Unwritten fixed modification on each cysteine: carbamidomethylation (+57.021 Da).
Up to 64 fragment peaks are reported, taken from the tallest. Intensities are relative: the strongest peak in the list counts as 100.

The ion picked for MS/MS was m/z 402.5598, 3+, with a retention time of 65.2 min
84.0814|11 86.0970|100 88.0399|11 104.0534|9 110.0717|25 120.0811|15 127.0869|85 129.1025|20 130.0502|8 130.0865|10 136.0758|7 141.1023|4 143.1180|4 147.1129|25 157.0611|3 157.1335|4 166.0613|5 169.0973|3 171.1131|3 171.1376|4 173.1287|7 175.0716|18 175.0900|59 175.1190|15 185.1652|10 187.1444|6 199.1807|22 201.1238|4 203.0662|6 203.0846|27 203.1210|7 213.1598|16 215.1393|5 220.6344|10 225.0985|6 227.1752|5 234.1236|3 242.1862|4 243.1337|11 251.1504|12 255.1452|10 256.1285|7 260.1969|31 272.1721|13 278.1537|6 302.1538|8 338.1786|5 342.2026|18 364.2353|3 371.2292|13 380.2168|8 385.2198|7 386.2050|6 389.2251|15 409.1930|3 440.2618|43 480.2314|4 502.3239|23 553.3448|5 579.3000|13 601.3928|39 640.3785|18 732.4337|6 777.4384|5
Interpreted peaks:
  175.12 y1
  272.17 y2
  440.26 y4
  220.63 y4(2+)
  553.34 y5
  640.38 y6
  777.44 y7
  389.23 y7(2+)
  203.07 b2
  255.15 y2-NH3
  380.22 y7-H2O(2+)
  88.04 a1
  175.07 a2
  364.24 int IIH
  86.10 L/I immonium
  110.07 H immonium
Likeliest peptide: DSIIHSLPAPR 99%
Error: +1.0 ppm; Cleavages seen: 7 of 10; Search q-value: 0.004; Source protein: Paternally-expressed gene 3 protein (Peg3, Q3URU2); Position in protein: 718-728

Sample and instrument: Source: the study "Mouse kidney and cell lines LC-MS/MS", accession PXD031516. The sample derives from Mus musculus. The sample: genotype: wild type. The digest was prepared with trypsin. Acquired with HCD fragmentation.